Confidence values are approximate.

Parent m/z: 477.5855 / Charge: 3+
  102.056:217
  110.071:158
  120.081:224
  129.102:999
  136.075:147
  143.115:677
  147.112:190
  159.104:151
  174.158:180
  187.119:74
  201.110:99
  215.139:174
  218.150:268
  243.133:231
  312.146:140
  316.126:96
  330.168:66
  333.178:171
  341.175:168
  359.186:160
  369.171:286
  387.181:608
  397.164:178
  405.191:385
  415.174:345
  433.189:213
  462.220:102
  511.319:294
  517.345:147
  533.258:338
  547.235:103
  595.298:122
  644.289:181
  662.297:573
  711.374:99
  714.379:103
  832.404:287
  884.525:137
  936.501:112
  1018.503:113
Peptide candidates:
- AVLESVGIEAEDAK, probability 0.99
Chemical formula: C61H103N15O24
Monoisotopic mass: 1429.7300 Da
Precursor error: +3.2 ppm
Cleavages seen: 8 of 13
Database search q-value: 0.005
Order not shown by the fragments: A1-E4, S5-V6, G7-I8
Ions assigned: 129.102 y1-18, 143.115 a2, 662.297 y6, 533.258 y5, 832.404 y8, 218.150 y2, 102.056 E immonium, 147.112 y1, 644.289 y6-18, 333.178 y3, 1018.503 y10, 462.220 y4, 330.168 int. LES

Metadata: Peptides were generated by digestion with trypsin.